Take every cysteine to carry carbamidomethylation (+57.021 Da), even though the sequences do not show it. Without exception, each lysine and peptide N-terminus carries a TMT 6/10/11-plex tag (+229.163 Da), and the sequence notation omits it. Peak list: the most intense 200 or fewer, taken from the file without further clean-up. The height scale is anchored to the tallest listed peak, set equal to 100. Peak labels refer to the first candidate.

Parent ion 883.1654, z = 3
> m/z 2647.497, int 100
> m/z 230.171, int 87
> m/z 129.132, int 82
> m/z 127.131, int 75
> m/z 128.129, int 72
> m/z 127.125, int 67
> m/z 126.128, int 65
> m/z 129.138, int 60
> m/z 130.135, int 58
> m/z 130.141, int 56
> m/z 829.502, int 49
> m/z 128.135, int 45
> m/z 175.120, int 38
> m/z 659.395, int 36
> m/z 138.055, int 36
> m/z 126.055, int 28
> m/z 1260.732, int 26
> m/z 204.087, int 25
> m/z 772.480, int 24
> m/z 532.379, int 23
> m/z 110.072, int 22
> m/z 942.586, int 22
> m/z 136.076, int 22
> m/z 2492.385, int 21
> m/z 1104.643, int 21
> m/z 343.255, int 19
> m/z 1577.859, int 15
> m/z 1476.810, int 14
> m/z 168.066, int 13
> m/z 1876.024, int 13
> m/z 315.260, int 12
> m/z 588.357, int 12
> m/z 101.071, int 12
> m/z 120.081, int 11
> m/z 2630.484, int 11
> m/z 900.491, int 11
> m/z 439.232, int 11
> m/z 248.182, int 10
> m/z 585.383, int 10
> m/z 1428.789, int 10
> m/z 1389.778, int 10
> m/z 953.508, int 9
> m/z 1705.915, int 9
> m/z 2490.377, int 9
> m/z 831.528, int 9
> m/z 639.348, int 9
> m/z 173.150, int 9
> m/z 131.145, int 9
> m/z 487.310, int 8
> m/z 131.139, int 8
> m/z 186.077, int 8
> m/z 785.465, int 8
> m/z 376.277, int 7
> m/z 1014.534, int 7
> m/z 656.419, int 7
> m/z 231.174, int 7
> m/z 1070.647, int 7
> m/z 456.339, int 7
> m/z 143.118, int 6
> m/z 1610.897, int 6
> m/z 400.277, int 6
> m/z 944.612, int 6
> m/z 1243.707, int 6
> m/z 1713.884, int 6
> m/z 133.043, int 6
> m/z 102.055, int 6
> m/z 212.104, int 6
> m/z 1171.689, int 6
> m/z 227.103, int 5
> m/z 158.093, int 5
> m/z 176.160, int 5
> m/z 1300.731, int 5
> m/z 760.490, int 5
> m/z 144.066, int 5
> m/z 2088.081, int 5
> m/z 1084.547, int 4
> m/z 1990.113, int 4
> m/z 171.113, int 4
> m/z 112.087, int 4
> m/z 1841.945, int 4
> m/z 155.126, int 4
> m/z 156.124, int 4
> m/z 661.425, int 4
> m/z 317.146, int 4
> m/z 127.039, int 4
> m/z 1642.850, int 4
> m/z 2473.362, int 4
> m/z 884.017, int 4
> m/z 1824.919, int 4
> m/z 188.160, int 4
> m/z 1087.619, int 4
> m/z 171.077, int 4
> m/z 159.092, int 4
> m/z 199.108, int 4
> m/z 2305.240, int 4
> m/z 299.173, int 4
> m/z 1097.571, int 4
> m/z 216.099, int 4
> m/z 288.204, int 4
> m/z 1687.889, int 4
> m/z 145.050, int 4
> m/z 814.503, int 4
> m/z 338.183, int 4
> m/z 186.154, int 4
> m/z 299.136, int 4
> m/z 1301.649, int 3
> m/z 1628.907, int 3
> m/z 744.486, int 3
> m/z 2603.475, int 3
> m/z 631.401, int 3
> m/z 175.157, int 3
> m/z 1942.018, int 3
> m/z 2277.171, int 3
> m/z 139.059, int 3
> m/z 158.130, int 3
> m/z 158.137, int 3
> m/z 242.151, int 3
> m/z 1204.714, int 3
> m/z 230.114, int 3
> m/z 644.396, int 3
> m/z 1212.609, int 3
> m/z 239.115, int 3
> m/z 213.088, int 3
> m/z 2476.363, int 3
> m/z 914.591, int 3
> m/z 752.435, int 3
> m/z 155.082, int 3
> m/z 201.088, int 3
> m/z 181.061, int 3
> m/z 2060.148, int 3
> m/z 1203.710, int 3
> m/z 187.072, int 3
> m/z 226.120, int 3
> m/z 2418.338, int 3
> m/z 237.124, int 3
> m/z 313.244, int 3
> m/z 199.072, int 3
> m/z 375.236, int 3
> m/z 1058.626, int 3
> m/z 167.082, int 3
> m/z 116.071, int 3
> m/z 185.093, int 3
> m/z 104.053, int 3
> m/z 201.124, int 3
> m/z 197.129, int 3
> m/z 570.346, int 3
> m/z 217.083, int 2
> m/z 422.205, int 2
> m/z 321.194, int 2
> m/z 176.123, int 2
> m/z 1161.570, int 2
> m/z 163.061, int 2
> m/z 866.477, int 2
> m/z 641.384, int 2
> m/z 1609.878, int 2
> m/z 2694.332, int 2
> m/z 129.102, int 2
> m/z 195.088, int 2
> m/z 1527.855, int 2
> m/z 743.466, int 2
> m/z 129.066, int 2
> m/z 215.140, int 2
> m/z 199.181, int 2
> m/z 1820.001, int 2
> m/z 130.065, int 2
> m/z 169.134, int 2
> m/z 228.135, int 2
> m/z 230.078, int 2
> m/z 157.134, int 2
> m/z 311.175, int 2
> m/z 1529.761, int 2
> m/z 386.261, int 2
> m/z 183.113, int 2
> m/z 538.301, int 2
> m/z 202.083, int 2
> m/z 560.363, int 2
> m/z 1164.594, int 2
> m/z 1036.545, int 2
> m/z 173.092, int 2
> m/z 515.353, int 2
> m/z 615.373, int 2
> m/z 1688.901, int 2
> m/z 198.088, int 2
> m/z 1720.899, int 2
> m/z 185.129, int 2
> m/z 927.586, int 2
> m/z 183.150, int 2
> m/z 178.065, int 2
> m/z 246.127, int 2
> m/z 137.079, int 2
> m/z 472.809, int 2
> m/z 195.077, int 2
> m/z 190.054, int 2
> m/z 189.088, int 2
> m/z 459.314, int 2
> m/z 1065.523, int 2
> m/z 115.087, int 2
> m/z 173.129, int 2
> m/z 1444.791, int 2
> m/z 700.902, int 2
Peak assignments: 175.120: y1+ | 532.379: y2+ | 661.425: y3+ | 760.490: y4+ | 831.528: y5+ | 944.612: y6+ | 472.809: y6++ | 1104.643: y7+ | 1203.710: y8+ | 1260.732: y9+ | 1389.778: y10+ | 1476.810: y11+ | 1577.859: y12+ | 1705.915: y13+ | 1876.024: y15+ | 2060.148: y17+ | 2305.240: y20+ | 343.255: b1+ | 400.277: b2+ | 487.310: b3+ | 588.357: b4+ | 659.395: b5+ | 772.480: b6+ | 829.502: b7+ | 942.586: b8+ | 1070.647: b9+ | 1171.689: b10+ | 1444.791: b13+ | 2473.362: b20+ | 158.093: y1-NH3+ | 515.353: y2-NH3+ | 644.396: y3-NH3+ | 743.466: y4-NH3+ | 814.503: y5-NH3+ | 927.586: y6-NH3+ | 1087.619: y7-NH3+ | 1243.707: y9-NH3+ | 570.346: b4-H2O+ | 641.384: b5-H2O+ | 315.260: a1+ | 459.314: a3+ | 560.363: a4+ | 631.401: a5+ | 744.486: a6+ | 914.591: a8+ | 2647.497: precursor+ | 242.151: int. AIG | 299.136: int. QTS-H2O | 299.173: int. GIQ | 317.146: int. QTS | 101.071: immonium Q | 102.055: immonium E | 112.087: immonium R-NH3 | 133.043: immonium C(cam) | 230.171: cleaved tag | 126.128: tag reporter | 127.125: tag reporter | 127.131: tag reporter | 128.129: tag reporter | 128.135: tag reporter | 129.132: tag reporter | 129.138: tag reporter | 130.135: tag reporter | 130.141: tag reporter | 131.139: tag reporter | 131.145: tag reporter | 176.123: y1+ iso1 | 231.174: cleaved tag iso1 | 1204.714: y8+ iso1
Ranked matches:
1. LGSTAIGIQTSEGVCLAVEKR - very high, 99%
Modified residues: only the fixed ones
Molecular formula: C108[13C]8H201N29[15N]2O36S
Mass error: -1.4 ppm
Cleavages seen: 20 of 20
Protein's organism: Homo sapiens
Order not fixed by the main ion series: none

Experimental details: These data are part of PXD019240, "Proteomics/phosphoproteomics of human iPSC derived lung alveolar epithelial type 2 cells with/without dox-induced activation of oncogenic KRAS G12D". Sample from Homo sapiens. Recorded for this sample: strain: iPSC line with NKX2-1 GFP and SFTPC tdTomato reporters; material: iPSC-derived alveolar epithelial type 2 cells; genotype: doxycycline-inducible KRAS G12D in AAVS1; extract: whole proteome; tmt mix: doxycycline vs vehicle. The protease used was trypsin. Acquired on Q Exactive HF-X. Processing: isotope clusters collapsed and converted to charge 1; other peaks left as measured.